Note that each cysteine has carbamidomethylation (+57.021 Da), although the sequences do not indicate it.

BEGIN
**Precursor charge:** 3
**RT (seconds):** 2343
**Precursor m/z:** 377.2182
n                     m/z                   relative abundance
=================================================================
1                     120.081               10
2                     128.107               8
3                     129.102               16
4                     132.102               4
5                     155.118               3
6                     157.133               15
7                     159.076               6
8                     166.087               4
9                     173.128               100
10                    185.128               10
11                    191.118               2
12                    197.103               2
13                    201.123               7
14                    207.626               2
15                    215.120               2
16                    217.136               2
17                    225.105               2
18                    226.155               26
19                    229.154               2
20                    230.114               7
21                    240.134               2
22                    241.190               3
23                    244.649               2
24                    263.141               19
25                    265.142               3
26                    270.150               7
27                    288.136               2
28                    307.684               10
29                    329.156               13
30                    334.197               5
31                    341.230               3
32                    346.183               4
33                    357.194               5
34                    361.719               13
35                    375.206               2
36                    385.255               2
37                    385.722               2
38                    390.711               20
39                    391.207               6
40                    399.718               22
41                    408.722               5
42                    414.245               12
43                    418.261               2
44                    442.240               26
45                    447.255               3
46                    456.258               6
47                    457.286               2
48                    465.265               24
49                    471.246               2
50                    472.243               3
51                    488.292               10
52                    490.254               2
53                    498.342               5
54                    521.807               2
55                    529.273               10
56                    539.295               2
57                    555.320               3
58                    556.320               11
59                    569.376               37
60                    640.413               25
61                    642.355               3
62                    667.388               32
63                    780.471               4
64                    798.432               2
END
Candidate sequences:
1. SIGRDIPKML, probability 99%
Modifications: none
Chemical formula: C49H88N14O14S
Precursor mass error: +0.2 ppm
Share of listed intensity explained: 41%
Bond coverage: 7 of 9
Protein match: Large ribosomal subunit protein uL1m (MRPL1, Q9BYD6)
Protein's organism: Homo sapiens
Neutral mass: 1128.633 Da
Annotation: a2 = 173.128; int. IGRD = 442.240; y8++ = 465.265; y2 = 263.141; int. GRD = 329.156; b4 = 414.245; y4 = 488.292; b5 = 529.273; b2 = 201.123; y8-H2O++ = 456.258; int. PKM = 357.194; y1 = 132.102; b6 = 642.355; b5++ = 265.142; b4++ = 207.626; y9++ = 521.807; b3-H2O = 240.134; y4++ = 244.649

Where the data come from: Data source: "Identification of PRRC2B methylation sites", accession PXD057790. The sample was taken from Homo sapiens. Experimental condition: strain: HEK 293T; extract: chymotrypsin digest. Proteins were proteolysed with chymotrypsin. Mass spectrometer Q Exactive, fragmentation HCD.